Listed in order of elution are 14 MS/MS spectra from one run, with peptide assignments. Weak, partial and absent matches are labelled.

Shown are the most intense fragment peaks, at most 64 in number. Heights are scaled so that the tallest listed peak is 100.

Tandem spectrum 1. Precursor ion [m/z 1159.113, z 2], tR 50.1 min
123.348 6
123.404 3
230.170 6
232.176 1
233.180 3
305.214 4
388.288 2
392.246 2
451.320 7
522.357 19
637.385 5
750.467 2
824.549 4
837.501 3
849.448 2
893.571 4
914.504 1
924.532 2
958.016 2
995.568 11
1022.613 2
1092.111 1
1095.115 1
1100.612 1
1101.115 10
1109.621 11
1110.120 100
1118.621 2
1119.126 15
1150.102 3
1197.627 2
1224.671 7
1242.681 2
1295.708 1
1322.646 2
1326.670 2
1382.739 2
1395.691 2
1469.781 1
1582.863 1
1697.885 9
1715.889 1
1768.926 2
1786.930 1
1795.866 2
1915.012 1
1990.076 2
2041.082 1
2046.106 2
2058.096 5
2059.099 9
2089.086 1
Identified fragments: y_1 451.320, y_2 522.357, y_3 637.385, y_4 750.467, y_5 837.501, y_6 924.532, y_7 995.568, y_9 1197.627, y_10 1326.670, b_1 392.246, b_2 824.549, b_6 1322.646, b_11 1795.866, y_11-H3PO4 1395.691, y_12-H3PO4^2 914.504, b_3-H3PO4 893.571, b_4-H3PO4 1022.613, b_6-H3PO4 1224.671, b_7-H3PO4 1295.708, b_8-H3PO4 1382.739, b_9-H3PO4 1469.781, b_10-H3PO4 1582.863, b_11-H3PO4 1697.885, b_11-H3PO4^2 849.448, b_12-H3PO4 1768.926, prec-H3PO4^2 1110.120, prec-H2O^2 1150.102, cleaved tag 305.214
Ranked matches:
* (tmtpro)-SK(tmtpro)S(ph)ESDASSLDAK(tmtpro) (firm)
Theoretical neutral mass: 2316.2032 Da

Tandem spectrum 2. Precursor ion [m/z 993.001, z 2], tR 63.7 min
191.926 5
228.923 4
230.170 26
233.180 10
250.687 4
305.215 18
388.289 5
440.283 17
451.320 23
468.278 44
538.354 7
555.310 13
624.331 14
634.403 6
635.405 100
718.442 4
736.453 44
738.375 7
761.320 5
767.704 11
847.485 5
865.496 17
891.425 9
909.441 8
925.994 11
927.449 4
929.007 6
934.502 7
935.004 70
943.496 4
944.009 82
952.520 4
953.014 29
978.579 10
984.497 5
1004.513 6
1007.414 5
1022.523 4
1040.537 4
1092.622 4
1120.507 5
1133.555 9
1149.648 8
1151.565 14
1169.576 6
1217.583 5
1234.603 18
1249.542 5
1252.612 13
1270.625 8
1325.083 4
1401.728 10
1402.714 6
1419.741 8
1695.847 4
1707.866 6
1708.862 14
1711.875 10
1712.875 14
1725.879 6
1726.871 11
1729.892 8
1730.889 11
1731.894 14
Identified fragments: y_1 451.320, y_2 538.354, y_3 635.405, y_4 736.453, y_5 865.496, y_6 978.579, y_7 1092.622, y_8 1149.648, b_1 468.278, b_2 555.310, b_6 1007.414, b_7 1120.507, b_8 1249.542, y_4-H2O 718.442, y_5-H2O 847.485, y_11-H3PO4 1419.741, b_3-H3PO4 624.331, b_4-H3PO4 738.375, b_6-H3PO4 909.441, b_7-H3PO4 1022.523, b_8-H3PO4 1151.565, b_9-H3PO4 1252.612, a_1 440.283, prec-H3PO4^2 944.009, cleaved tag 305.215
Ranked matches:
* (tmtpro)-YSS(ph)NGNLETPSK(tmtpro) (firm)
Theoretical neutral mass: 1983.9800 Da

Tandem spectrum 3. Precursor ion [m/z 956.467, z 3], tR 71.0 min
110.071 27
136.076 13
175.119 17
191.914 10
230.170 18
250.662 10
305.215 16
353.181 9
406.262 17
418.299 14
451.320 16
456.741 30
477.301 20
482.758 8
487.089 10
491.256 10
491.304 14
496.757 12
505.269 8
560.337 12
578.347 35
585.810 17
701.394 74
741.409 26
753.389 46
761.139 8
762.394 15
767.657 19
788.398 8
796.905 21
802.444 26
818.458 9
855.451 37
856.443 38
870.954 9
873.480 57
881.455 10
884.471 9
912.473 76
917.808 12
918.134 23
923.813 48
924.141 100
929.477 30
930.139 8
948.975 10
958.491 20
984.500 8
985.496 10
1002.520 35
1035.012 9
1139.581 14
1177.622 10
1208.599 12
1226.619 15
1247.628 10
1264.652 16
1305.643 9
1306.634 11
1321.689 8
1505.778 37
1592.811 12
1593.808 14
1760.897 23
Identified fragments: y_1 175.119, y_4 491.256, y_6 701.394, y_7 802.444, y_8 873.480, y_9 1002.520, y_10 1139.581, y_11 1226.619, b_1 406.262, b_2 477.301, b_3 578.347, b_4 741.409, b_5 855.451, b_6 912.473, b_9 1177.622, b_10 1264.652, y_8-NH3 856.443, y_9-H2O 984.500, y_9-NH3 985.496, y_11-H2O 1208.599, y_12-H2O 1321.689, y_14-H3PO4 1505.778, y_14-H3PO4^2 753.389, y_15-H3PO4 1592.811, y_15-H3PO4^2 796.905, y_17-H3PO4 1760.897, y_18-H3PO4^2 929.477, b_3-H2O 560.337, b_10-NH3 1247.628, b_16-H3PO4^2 948.975, b_18-H3PO4^2 1035.012, prec-H3PO4^3 923.813, int(PPAS) 353.181, imm H 110.071, imm Y 136.076, cleaved tag 305.215, prec-H3PO4^3 iso1 924.141, y_15-H3PO4 iso1 1593.808
Ranked matches:
* (tmtpro)-TATYNGPPASPS(ph)LSHEATPLSQTR (tentative)
* (tmtpro)-TATYNGPPASPSLS(ph)HEATPLSQTR (tentative)
The fragments leave the site open.

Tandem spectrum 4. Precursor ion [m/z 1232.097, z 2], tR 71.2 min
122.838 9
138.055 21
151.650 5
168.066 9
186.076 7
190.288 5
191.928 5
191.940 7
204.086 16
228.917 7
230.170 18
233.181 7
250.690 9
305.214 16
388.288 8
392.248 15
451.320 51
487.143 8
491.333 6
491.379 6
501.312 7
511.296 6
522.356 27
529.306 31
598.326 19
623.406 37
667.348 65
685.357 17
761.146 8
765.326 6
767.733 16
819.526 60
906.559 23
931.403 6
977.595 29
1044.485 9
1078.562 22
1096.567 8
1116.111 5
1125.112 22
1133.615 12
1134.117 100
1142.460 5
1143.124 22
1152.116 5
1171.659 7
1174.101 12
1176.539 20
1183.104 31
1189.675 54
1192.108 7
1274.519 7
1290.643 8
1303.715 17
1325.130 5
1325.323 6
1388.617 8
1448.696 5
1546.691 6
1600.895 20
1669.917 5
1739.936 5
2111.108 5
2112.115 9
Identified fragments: y_1 451.320, y_2 522.356, y_3 623.406, y_5 819.526, y_6 906.559, y_7 977.595, y_9 1189.675, y_10 1303.715, y_13 1600.895, b_1 392.248, b_2 529.306, b_8 1274.519, y_9-H2O 1171.659, y_14-H3PO4 1669.917, b_2-H2O 511.296, b_3-H3PO4 598.326, b_4-H3PO4 765.326, b_7-H2O 1142.460, b_8-H3PO4 1176.539, b_10-H3PO4 1388.617, b_12-H3PO4 1546.691, a_2 501.312, prec-H3PO4^2 1183.104, cleaved tag 305.214
Ranked matches:
* (tmtpro)-SHS(ph)S(ph)PSLNPDASPVTAK(tmtpro) (good)
Theoretical neutral mass: 2462.1741 Da

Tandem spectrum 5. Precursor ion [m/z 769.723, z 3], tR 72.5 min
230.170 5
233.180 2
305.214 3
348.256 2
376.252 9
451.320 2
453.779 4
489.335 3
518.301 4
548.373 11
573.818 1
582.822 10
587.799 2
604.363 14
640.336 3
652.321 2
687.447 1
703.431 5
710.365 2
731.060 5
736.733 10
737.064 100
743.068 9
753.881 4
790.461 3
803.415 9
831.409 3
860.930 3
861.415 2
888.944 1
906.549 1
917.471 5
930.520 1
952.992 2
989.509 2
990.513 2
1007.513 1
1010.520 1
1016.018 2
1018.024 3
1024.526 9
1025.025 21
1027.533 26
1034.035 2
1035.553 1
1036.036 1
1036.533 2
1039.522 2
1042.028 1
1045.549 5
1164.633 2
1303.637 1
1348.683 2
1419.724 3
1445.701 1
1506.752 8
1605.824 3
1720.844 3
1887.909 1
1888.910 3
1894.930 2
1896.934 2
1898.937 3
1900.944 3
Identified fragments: y_1 451.320, y_2 548.373, y_5 906.549, y_5^2 453.779, y_6^2 518.301, y_7 1164.633, y_7^2 582.822, y_8^2 640.336, b_1 376.252, b_2 489.335, b_3 604.363, b_4 703.431, b_5 790.461, y_3-NH3 687.447, y_7-H2O^2 573.818, y_9-H3PO4 1348.683, y_10-H3PO4 1419.724, y_10-H3PO4^2 710.365, y_11-H3PO4 1506.752, y_11-H3PO4^2 753.881, y_12-H3PO4 1605.824, y_12-H3PO4^2 803.415, y_13-H3PO4 1720.844, y_13-H3PO4^2 860.930, y_14-H3PO4^2 917.471, b_7-H3PO4 930.520, b_8-H3PO4 1045.549, b_10-H3PO4 1303.637, b_13-H3PO4^2 831.409, a_1 348.256, prec-H3PO4^3 737.064, cleaved tag 305.214
Ranked matches:
* (tmtpro)-ALDVSAS(ph)DEEMARPK(tmtpro) (firm)
Theoretical neutral mass: 2306.1475 Da

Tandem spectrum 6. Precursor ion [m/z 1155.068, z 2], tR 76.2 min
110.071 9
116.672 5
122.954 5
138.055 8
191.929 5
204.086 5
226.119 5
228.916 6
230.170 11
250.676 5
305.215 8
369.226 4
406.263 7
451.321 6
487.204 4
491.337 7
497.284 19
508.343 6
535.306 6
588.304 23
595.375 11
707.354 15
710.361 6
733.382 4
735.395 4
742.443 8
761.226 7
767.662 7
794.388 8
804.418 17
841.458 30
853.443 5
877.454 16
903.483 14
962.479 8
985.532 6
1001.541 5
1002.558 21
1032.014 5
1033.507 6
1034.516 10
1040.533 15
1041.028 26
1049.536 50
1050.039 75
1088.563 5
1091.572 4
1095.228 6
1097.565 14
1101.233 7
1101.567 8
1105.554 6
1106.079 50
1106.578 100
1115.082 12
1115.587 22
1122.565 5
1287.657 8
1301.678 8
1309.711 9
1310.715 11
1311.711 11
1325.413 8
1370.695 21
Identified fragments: y_5 588.304, y_7 841.458, b_5 735.395, b_10 1301.678, b_16^2 1032.014, b_11-H3PO4 1370.695, b_17-H3PO4^2 1040.533, prec-H3PO4^2 1106.079, cleaved tag 305.215, b_17-H3PO4^2 iso1 1041.028, prec-H3PO4^2 iso1 1106.578
Ranked matches:
* (tmtpro)-SGQASPSRPES(ph)PRPPFDL (good)
Theoretical neutral mass: 2308.1174 Da

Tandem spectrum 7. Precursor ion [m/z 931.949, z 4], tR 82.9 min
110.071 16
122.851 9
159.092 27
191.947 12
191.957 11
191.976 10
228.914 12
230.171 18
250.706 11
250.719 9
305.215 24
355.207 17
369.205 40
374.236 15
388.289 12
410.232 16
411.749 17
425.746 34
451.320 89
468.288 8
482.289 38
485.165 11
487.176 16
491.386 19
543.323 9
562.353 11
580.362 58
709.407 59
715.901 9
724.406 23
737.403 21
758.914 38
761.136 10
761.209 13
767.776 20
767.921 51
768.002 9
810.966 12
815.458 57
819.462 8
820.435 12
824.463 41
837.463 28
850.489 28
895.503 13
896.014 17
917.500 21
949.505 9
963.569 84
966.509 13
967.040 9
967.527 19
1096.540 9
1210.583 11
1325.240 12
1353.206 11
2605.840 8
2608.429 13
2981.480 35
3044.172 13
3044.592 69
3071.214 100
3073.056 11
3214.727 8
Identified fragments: y_1 451.320, y_2 580.362, y_3 709.407, y_3^2 355.207, y_4 837.463, y_5 966.509, y_7 1210.583, b_2 543.323, b_4 737.403, b_4^2 369.205, b_5 850.489, b_5^2 425.746, b_6 963.569, b_6^2 482.289, b_11^2 724.406, b_12^2 767.921, b_13^2 824.463, b_14^2 917.500, b_15^2 967.040, y_2-H2O 562.353, y_4-H2O 819.462, y_4-NH3 820.435, y_4-H2O^2 410.232, b_12-H2O^2 758.914, b_13-H2O^2 815.458, imm H 110.071, imm W 159.092, cleaved tag 305.215
Ranked matches:
* (tmtpro)-THGHLIPTGTQSLWVGNS(ph)DEDEEQEEK(tmtpro) (firm)
Theoretical neutral mass: 3723.7551 Da

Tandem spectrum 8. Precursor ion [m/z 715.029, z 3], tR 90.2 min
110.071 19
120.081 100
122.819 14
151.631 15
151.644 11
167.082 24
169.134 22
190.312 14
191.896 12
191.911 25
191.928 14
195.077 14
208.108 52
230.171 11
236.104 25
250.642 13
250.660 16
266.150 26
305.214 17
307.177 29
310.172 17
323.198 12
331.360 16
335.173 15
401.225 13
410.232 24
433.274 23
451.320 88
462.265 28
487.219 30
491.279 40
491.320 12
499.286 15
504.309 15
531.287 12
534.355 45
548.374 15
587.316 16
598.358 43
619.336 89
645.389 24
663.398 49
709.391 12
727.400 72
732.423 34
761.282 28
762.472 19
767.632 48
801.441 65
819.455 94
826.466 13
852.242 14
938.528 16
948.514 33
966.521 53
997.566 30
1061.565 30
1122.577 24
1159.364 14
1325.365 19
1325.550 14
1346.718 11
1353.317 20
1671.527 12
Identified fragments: y_1 451.320, y_2 598.358, y_3 727.400, y_4 826.466, y_5^2 462.265, b_1 433.274, b_2 504.309, b_3 619.336, b_4 732.423, b_5 819.455, b_6 966.521, y_2-CH4SO 534.355, y_3-CH4SO 663.398, y_3-H2O 709.391, y_4-CH4SO 762.472, b_5-H2O 801.441, b_6-H2O 948.514, b_8-H3PO4 1122.577, a_6 938.528, imm F 120.081, cleaved tag 305.214
Ranked matches:
* (tmtpro)-QADLSFSS(ph)PVEM(ox)K(tmtpro) (good)
* (tmtpro)-QADLSFS(ph)SPVEM(ox)K(tmtpro) (speculative)
The fragments leave the site open.
Theoretical neutral mass: 2142.0565 Da

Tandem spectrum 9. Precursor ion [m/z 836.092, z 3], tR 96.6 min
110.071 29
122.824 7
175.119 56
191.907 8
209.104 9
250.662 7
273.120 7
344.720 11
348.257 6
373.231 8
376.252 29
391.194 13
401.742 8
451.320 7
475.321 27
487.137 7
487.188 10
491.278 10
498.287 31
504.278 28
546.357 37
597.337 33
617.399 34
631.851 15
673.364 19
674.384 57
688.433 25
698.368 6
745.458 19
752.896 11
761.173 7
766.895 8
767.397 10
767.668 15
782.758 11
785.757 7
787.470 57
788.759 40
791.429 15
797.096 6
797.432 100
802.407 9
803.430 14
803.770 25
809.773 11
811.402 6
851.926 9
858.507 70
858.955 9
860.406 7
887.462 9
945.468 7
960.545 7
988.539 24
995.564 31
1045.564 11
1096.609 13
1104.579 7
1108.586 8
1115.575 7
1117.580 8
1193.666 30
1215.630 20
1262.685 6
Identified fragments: y_1 175.119, y_3 391.194, y_4 504.278, y_6 674.384, y_7 787.470, y_8 858.507, y_9 995.564, y_9^2 498.287, y_10 1096.609, y_11 1193.666, y_11^2 597.337, b_1 376.252, b_2 475.321, b_3 546.357, b_4 617.399, b_5 688.433, b_6 745.458, b_9 988.539, b_10 1045.564, b_16^2 860.406, b_18^2 945.468, y_2-NH3 273.120, y_12-H3PO4 1262.685, y_12-H3PO4^2 631.851, b_12-H3PO4 1215.630, a_1 348.257, a_9 960.545, prec-H3PO4^3 803.430, int(HA) 209.104, imm H 110.071, prec-H3PO4^3 iso1 803.770
Ranked matches:
* (tmtpro)-AVAAAGGGEGTS(ph)PTHALGILTDR (firm)
Theoretical neutral mass: 2505.2549 Da

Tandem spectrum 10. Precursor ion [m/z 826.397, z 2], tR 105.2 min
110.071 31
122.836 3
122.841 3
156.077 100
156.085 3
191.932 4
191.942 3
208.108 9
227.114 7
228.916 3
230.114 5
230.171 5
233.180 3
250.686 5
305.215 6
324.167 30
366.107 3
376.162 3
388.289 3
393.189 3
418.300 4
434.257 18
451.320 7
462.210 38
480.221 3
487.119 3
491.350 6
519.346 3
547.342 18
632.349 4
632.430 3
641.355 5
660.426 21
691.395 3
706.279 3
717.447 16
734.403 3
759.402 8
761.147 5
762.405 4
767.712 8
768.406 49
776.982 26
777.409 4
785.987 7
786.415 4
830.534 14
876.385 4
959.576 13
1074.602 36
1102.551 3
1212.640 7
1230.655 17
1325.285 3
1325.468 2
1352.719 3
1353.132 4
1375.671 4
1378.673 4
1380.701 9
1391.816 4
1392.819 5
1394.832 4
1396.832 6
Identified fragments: y_1 156.077, y_2 227.114, y_3 324.167, b_1 434.257, b_2 547.342, b_3 660.426, b_4 717.447, b_5 830.534, b_6 959.576, b_7 1074.602, y_4-H3PO4 393.189, y_5-H3PO4 480.221, b_9-H3PO4 1230.655, a_2 519.346, a_3 632.430, prec-H3PO4^2 777.409, imm H 110.071, cleaved tag 305.215
Ranked matches:
* (tmtpro)-ELLGLEDSS(ph)PAH (good)
* (tmtpro)-ELLGLEDS(ph)SPAH (speculative)
The fragments leave the site open.
Theoretical neutral mass: 1650.7827 Da

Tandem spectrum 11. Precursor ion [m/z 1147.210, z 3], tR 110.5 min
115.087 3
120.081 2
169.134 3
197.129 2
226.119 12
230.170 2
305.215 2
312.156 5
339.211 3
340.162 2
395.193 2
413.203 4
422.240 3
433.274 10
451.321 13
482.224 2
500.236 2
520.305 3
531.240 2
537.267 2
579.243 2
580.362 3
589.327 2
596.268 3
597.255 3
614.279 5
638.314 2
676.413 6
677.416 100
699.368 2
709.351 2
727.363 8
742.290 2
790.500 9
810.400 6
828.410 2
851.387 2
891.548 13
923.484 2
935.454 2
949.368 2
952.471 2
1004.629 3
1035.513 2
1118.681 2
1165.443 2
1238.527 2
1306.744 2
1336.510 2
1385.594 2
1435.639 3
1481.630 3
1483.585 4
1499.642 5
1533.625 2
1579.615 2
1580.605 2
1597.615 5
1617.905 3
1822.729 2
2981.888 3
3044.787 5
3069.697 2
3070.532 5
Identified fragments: y_1 451.321, y_2 580.362, y_3 677.416, y_3^2 339.211, y_4 790.500, y_5 891.548, y_6 1004.629, y_7 1118.681, y_9 1306.744, y_12 1617.905, b_1 433.274, b_2 520.305, b_5 949.368, b_7 1165.443, b_9 1336.510, b_10 1483.585, b_11 1597.615, b_13 1822.729, b_3-H3PO4 589.327, b_5-H3PO4 851.387, b_9-H3PO4 1238.527, b_10-H3PO4 1385.594, b_11-H3PO4 1499.642, b_11-CH4SO 1533.625, b_11-H2O 1579.615, b_11-NH3 1580.605, int(PV-CO) 169.134, int(PV) 197.129, int(PQ) 226.119, int(PVD) 312.156, int(NPQ) 340.162, int(PVDT) 413.203, int(PQPV) 422.240, int(PVDTS) 500.236, int(PQPVD) 537.267, int(PVDTSN) 614.279, int(PQPVDT) 638.314, imm F 120.081, cleaved tag 305.215
Ranked matches:
* (tmtpro)-QSS(ph)M(ox)DSEGNFNPQPVDTSNITIPEK(tmtpro) (good)
Theoretical neutral mass: 3438.6147 Da

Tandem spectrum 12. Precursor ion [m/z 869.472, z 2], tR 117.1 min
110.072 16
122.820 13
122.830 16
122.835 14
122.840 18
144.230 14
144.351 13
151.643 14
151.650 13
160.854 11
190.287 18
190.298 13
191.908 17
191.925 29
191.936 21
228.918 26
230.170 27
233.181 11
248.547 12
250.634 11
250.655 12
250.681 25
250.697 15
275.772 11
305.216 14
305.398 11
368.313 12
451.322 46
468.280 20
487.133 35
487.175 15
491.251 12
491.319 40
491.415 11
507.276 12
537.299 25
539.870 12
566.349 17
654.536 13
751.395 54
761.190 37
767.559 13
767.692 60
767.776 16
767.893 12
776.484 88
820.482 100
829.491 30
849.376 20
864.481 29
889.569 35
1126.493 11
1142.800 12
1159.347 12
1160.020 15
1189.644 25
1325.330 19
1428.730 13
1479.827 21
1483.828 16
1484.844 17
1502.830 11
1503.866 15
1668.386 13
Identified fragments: y_1 451.322, y_2 566.349, y_4 776.484, y_5 889.569, b_1 468.280, b_4 849.376, b_2-H3PO4 537.299, b_4-H3PO4 751.395, b_5-H3PO4 864.481, b_8-H3PO4 1189.644, prec-H3PO4^2 820.482, cleaved tag 305.216
Ranked matches:
* (tmtpro)-YS(ph)VDIPLDK(tmtpro) (firm)
Theoretical neutral mass: 1736.9247 Da

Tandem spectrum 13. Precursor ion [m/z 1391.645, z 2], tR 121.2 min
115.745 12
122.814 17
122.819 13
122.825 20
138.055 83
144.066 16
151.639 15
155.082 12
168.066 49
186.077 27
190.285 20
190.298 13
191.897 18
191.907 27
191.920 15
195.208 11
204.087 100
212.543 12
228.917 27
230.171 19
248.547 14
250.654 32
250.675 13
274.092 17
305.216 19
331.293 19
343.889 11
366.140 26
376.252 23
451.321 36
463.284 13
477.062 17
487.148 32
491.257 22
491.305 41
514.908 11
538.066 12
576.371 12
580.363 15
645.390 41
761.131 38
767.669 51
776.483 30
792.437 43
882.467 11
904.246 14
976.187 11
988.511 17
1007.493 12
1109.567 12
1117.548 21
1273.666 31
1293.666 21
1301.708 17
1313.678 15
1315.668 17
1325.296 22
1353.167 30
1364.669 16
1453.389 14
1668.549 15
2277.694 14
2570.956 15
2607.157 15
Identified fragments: y_1 451.321, y_2 580.363, y_4 776.483, b_1 376.252, b_2 463.284, b_3 576.371, y_9-H3PO4 1273.666, b_4-H3PO4 645.390, b_7-H3PO4 988.511, b_8-H3PO4 1117.548, b_10-H3PO4 1313.678, cleaved tag 305.216
Ranked matches:
* (tmtpro)-ASLS(ph)PMDEPVPDSES(ph)PVEK(tmtpro) (good)
* (tmtpro)-ASLS(ph)PMDEPVPDS(ph)ESPVEK(tmtpro) (speculative)
The fragments leave the site open.
Theoretical neutral mass: 2781.2718 Da

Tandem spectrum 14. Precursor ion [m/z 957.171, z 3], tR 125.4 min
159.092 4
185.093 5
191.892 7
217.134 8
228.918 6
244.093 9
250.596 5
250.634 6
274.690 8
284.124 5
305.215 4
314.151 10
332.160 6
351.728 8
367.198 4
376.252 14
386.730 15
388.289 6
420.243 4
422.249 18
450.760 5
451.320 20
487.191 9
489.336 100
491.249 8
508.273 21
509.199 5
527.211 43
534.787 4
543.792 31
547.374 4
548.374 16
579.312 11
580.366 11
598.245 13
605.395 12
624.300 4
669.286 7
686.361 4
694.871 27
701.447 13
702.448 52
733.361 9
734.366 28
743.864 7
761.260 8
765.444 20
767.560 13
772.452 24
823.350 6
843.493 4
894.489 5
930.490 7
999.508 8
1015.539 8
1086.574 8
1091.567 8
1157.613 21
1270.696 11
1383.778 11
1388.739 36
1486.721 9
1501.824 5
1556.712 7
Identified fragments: y_1 451.320, y_2 580.366, y_4 765.444, y_5 894.489, y_10 1486.721, y_10^2 743.864, b_1 376.252, b_2 489.336, b_5 772.452, b_6 843.493, b_8 1015.539, b_9 1086.574, b_10 1157.613, b_11 1270.696, b_12 1383.778, y_7-H3PO4 1091.567, y_10-H3PO4 1388.739, y_10-H3PO4^2 694.871, y_11-H3PO4 1501.824, int(PS) 185.093, int(AGD) 244.093, int(PGE) 284.124, int(PGEAGD) 527.211, cleaved tag 305.215
Ranked matches:
* (tmtpro)-AIPGEAGDAAILPSLS(ph)QEGQEK(tmtpro) (good)
* (tmtpro)-AIPGEAGDAAILPS(ph)LSQEGQEK(tmtpro) (speculative)
The fragments leave the site open.
Theoretical neutral mass: 2868.4767 Da

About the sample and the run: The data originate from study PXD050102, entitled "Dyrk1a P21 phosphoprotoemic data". The sample was sourced from Mus musculus. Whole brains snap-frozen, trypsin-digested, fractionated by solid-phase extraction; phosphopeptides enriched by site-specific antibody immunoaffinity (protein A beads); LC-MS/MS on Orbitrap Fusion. Sample conditions: material: whole brain; time: postnatal day 21; extract: phosphopeptide immunoaffinity enrichment. Digestion protease: trypsin. Precursors were fragmented using HCD; instrument: Orbitrap Fusion.